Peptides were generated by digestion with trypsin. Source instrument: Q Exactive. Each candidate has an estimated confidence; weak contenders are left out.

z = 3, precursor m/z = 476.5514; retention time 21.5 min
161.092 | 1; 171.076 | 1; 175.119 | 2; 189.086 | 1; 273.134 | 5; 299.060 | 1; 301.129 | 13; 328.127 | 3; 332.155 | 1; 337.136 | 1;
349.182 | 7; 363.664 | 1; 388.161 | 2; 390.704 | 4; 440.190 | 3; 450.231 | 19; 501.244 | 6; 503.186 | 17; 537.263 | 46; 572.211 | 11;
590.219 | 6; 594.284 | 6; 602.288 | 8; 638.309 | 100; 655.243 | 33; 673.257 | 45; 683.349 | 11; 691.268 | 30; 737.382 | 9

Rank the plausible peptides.
* HYSDSTVTSTSSR	almost certain, 99%

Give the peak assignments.
175.119,y1+
349.182,y3+
450.231,y4+
537.263,y5+
638.309,y6+
737.382,y7+
301.129,b2+
388.161,b3+
503.186,b4+
590.219,b5+
691.268,b6+
332.155,y3-NH3+
572.211,b5-H2O+
673.257,b6-H2O+
337.136,b6-H2O++
273.134,a2+
161.092,int(ST-CO)
171.076,int(ST-H2O)
189.086,int(ST)

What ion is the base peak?
For m/z 638.309, the assignment is y6+: the last 6 residues (TSTSSR), charge 1+.